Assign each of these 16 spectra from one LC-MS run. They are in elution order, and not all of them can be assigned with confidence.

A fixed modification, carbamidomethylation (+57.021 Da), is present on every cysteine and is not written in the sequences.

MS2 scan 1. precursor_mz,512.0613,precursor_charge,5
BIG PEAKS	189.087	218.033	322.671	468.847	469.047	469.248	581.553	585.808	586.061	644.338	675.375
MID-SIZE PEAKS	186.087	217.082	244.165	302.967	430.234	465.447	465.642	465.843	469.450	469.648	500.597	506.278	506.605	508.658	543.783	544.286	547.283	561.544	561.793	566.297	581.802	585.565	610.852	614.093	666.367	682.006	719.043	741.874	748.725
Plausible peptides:
1. DTPAKNAQKSNQNGKDSKPSSTPR (60%)
2. none of these (40%)
Peak assignments: 189.087 is a2, 217.082 is b2, 322.671 is y6²⁺, 430.234 is y8²⁺, 468.847 is y22⁵⁺, 469.047 is y22⁵⁺ 13C, 469.248 is b9-NH3²⁺, 508.658 is precursor-NH3⁵⁺, 547.283 is y5, 644.338 is y6, 682.006 is y19³⁺

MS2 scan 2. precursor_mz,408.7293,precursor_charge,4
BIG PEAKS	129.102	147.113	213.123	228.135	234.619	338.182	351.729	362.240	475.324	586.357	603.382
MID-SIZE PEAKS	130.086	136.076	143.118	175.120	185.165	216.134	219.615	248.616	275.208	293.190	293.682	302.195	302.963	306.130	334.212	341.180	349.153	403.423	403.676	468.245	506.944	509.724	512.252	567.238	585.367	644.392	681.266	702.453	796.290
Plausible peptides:
1. LVQKKDTGHIYAMK (60%)
2. none of these (40%)
Peak assignments: 129.102 is y1-H2O, 130.086 is y1-NH3, 136.076 is Y immonium, 147.113 is y1, 185.165 is a2, 506.944 is y13³⁺, 512.252 is y4

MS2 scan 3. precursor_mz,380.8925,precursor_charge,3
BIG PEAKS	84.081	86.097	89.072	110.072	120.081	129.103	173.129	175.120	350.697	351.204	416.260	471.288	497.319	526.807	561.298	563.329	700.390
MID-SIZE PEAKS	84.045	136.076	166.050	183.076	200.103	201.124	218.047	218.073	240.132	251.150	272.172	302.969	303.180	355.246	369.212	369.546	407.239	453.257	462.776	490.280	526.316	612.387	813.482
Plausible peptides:
1. AQKLHFLQR (99%)
Molecular formula: C52H85N17O12
Peak assignments: 84.045 is Q-NH3 immonium, 84.081 is K-NH3 immonium, 86.097 is L/I immonium, 110.072 is H immonium, 120.081 is F immonium, 175.120 is y1, 183.076 is b2-NH3, 200.103 is b2, 251.150 is int LH, 303.180 is y2, 350.697 is y5²⁺, 407.239 is y6²⁺, 416.260 is y3, 462.776 is y7-NH3²⁺, 471.288 is y7²⁺, 526.316 is int KLHF, 526.807 is y8-NH3²⁺, 563.329 is y4, 700.390 is y5, 813.482 is y6

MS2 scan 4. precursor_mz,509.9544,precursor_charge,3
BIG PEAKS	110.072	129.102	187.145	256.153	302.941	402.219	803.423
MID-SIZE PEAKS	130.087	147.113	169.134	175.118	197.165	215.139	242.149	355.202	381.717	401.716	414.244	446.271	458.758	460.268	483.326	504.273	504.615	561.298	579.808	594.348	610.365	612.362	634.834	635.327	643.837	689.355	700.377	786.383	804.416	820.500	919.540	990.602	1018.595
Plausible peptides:
1. KLQLELNQEREK (99%)
Molecular formula: C65H114N20O22
Peak assignments: 129.102 is y1-H2O, 130.087 is y1-NH3, 147.113 is y1, 414.244 is y3-H2O, 483.326 is b4, 504.273 is precursor-NH3³⁺, 561.298 is y4, 579.808 is y9²⁺, 612.362 is b5, 634.834 is y10-H2O²⁺, 635.327 is y10-NH3²⁺, 643.837 is y10²⁺, 689.355 is y5, 700.377 is y11²⁺

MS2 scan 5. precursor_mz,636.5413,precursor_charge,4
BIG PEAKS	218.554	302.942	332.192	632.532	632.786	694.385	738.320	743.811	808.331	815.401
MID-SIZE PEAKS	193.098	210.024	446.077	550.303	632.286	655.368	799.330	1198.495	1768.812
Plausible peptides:
1. ALRWQCIECKTCSSCRDQGK (90%)
Molecular formula: C101H167N35O34S4
Peak assignments: 332.192 is y3, 632.286 is precursor-NH3⁴⁺, 632.532 is precursor-NH3⁴⁺ 13C, 632.786 is precursor-NH3⁴⁺ 13C2, 655.368 is b5, 743.811 is y12²⁺, 799.330 is y13-H2O²⁺, 808.331 is y13²⁺, 815.401 is b6, 1198.495 is y10

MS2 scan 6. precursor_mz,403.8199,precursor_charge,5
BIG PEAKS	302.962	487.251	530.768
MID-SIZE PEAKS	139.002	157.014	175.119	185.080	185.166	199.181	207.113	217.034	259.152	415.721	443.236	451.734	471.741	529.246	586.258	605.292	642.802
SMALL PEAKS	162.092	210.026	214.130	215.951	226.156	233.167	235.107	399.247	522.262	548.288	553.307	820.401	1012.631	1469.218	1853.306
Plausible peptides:
1. GRQTVDKVMGIPKETAER (90%)
Molecular formula: C84H147N27O28S
Peak assignments: 175.119 is y1, 214.130 is b2, 415.721 is y7²⁺, 443.236 is b4, 605.292 is y5

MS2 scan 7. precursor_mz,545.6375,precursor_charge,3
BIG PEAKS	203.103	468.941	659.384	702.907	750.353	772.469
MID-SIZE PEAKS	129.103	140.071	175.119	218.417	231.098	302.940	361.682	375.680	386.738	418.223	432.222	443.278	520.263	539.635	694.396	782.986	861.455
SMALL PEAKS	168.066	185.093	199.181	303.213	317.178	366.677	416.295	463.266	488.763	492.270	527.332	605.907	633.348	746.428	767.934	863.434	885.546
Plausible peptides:
1. TEPREHLLDQLKR (99%)
Molecular formula: C70H119N23O22
Peak assignments: 175.119 is y1, 203.103 is a2, 231.098 is b2, 303.213 is y2, 366.677 is b6-H2O²⁺, 375.680 is b6²⁺, 386.738 is y6²⁺, 416.295 is y3, 432.222 is b7²⁺, 443.278 is y7²⁺, 468.941 is y11³⁺, 488.763 is b8²⁺, 520.263 is int PREH, 527.332 is y4-NH3, 539.635 is precursor-H2O³⁺, 633.348 is int PREHL, 659.384 is y5, 694.396 is y11-NH3²⁺, 702.907 is y11²⁺, 746.428 is int PREHLL, 750.353 is b6, 772.469 is y6, 863.434 is b7, 885.546 is y7

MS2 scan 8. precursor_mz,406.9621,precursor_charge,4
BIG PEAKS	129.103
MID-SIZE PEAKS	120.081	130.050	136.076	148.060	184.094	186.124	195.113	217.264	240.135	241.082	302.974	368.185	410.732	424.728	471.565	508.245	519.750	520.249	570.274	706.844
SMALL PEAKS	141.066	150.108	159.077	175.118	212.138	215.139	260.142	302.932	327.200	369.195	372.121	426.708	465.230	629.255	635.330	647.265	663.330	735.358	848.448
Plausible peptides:
1. GKYKEELIEKMQE (90%)
Molecular formula: C71H117N17O24S
Peak assignments: 130.050 is y1-H2O, 136.076 is Y immonium, 148.060 is y1, 186.124 is b2, 368.185 is b6²⁺, 424.728 is b7²⁺, 647.265 is y5-NH3, 735.358 is b6, 848.448 is b7

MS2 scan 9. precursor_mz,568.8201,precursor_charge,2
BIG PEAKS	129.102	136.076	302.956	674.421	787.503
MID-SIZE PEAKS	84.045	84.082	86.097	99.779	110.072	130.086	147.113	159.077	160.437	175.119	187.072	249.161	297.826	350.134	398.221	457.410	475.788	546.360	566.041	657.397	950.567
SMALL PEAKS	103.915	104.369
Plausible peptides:
1. DAYLQSLAKK (99%)
Molecular formula: C51H85N13O16
Peak assignments: 84.045 is Q-NH3 immonium, 84.082 is K-NH3 immonium, 86.097 is L/I immonium, 129.102 is y1-H2O, 130.086 is y1-NH3, 136.076 is Y immonium, 147.113 is y1, 159.077 is a2, 187.072 is b2, 350.134 is b3, 475.788 is y8²⁺, 546.360 is y5, 657.397 is y6-NH3, 674.421 is y6, 787.503 is y7, 950.567 is y8

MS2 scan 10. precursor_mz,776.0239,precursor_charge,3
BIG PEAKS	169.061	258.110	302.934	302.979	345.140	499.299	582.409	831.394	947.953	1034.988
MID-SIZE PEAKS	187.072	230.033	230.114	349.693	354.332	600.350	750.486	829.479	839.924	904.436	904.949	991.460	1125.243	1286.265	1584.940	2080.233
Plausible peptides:
1. (ac)-SGASSSEQNNNSYETKTPNLR (90%)
Molecular formula: C93H148N30O40
Peak assignments: 169.061 is b2-H2O, 187.072 is b2, 230.114 is a3, 258.110 is b3, 345.140 is b4, 499.299 is y4, 600.350 is y5, 831.394 is y14-NH3²⁺, 839.924 is y14²⁺, 904.436 is y15²⁺, 947.953 is y16²⁺, 991.460 is y17²⁺, 1034.988 is y18²⁺

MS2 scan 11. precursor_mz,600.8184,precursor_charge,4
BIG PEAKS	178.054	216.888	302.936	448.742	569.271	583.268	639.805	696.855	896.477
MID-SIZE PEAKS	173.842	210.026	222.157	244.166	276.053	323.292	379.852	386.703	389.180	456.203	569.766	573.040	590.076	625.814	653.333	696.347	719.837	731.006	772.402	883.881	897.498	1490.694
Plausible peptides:
1. SSRGNGHFQGHLLLPGEQIQPK (60%)
2. none of these (40%)
Peak assignments: 244.166 is y2, 389.180 is b11³⁺, 448.742 is y8²⁺, 583.268 is b11²⁺, 639.805 is b12²⁺, 696.347 is b13²⁺, 896.477 is y8

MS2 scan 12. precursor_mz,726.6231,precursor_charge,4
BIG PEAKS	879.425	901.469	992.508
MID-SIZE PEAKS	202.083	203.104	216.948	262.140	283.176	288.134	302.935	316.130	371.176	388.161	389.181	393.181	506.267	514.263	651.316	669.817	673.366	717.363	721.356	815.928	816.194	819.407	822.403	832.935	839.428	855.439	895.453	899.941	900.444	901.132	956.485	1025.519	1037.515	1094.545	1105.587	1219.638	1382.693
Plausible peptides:
1. TTWVTKHAAENPGKYNILGTNTIMDK (99%)
Molecular formula: C128H203N35O40S
Peak assignments: 203.104 is b2, 262.140 is y2, 283.176 is int PGK, 288.134 is int TW, 371.176 is b3-H2O, 389.181 is b3, 393.181 is y3, 506.267 is y4, 673.366 is int PGKYNI, 721.356 is y6, 822.403 is y7, 832.935 is y15²⁺, 879.425 is y8, 899.941 is b16²⁺, 900.444 is b16²⁺ 13C, 901.132 is y24³⁺, 901.469 is y24³⁺ 13C, 956.485 is b17²⁺, 992.508 is y9, 1025.519 is y19²⁺, 1105.587 is y10, 1219.638 is y11, 1382.693 is y12

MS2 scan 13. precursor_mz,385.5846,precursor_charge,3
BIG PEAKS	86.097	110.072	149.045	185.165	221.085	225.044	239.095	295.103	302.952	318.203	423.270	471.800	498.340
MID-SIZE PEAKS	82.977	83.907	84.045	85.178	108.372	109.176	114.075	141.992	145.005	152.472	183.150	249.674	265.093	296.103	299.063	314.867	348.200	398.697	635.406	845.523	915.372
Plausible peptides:
1. LVPPLHPLLR (90%)
Molecular formula: C56H95N15O11
Peak assignments: 86.097 is L/I immonium, 110.072 is H immonium, 185.165 is a2, 249.674 is y4²⁺, 314.867 is y8³⁺, 318.203 is y5²⁺, 423.270 is y7²⁺, 471.800 is y8²⁺, 498.340 is y4, 635.406 is y5, 845.523 is y7

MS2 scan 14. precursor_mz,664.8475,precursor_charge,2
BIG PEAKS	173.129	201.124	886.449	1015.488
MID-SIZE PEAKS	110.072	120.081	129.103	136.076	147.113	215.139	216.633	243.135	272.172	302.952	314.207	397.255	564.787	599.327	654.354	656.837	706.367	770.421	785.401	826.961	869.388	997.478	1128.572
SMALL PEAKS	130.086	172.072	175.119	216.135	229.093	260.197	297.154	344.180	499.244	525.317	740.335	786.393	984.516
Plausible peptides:
1. SIIETMEQHLK (99%)
Molecular formula: C57H97N15O19S
Peak assignments: 110.072 is H immonium, 129.103 is y1-H2O, 130.086 is y1-NH3, 147.113 is y1, 173.129 is a2, 201.124 is b2, 215.139 is int IE-CO, 243.135 is int IE, 260.197 is y2, 314.207 is b3, 344.180 is int IET, 397.255 is y3, 499.244 is y8-H2O²⁺, 525.317 is y4, 564.787 is y9²⁺, 654.354 is y5, 785.401 is y6, 886.449 is y7, 997.478 is y8-H2O, 1015.488 is y8, 1128.572 is y9

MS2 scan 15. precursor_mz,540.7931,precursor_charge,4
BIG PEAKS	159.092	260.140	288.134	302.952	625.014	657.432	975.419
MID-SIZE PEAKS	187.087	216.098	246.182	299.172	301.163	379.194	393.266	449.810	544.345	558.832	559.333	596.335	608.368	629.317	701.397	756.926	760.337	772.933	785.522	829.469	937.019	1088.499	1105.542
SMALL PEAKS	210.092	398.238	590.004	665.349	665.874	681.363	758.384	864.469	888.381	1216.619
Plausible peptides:
1. TWSQIMREDDIKINALVK (90%)
Molecular formula: C95H158N26O29S
Peak assignments: 159.092 is W immonium, 216.098 is int SQ, 246.182 is y2, 260.140 is a2, 288.134 is b2, 299.172 is int INA, 393.266 is y7²⁺, 398.238 is int NALV, 449.810 is y8²⁺, 544.345 is y5, 625.014 is y16³⁺, 657.432 is y6, 772.933 is y13²⁺, 785.522 is y7, 829.469 is y14²⁺, 937.019 is y16²⁺

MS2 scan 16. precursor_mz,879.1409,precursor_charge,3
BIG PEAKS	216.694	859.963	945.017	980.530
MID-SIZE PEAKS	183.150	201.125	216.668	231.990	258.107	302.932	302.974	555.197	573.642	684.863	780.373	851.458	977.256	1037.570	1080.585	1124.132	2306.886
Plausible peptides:
1. LSSTSSLAGIPSPSLVSLPSFFERR (90%)
Molecular formula: C118H191N31O37
Peak assignments: 201.125 is b2, 851.458 is y15-NH3²⁺, 859.963 is y15²⁺, 945.017 is y17²⁺, 980.530 is y18²⁺, 1080.585 is y20²⁺, 1124.132 is y21²⁺

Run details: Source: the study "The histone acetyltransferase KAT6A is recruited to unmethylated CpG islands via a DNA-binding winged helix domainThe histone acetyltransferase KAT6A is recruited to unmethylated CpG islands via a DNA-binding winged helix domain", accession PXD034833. Biological source: Homo sapiens. Affinity purification–mass spectrometry to identify interaction partners of the histone acetyltransferase KAT6A. FLAG-HA-tagged wild-type KAT6A, a winged helix WH1 KQ-AA DNA-binding mutant and a FLAG-HA-GFP control were stably expressed in HEK293 cells and immunoprecipitated, in biological triplicates. Whole cell NP-40 extracts; FLAG M2 agarose immunoprecipitation; on-bead trypsin digestion after reduction/alkylation; nanoLC C18 25 cm, 50-min gradient; Q Exactive HF data-dependent top10 acquisition, label free. Experimental condition: strain: HEK293; material: cells; extract: FLAG immunoprecipitation. Cleavage enzyme: trypsin. Peptides were fragmented with HCD and the spectra were recorded on Q Exactive HF.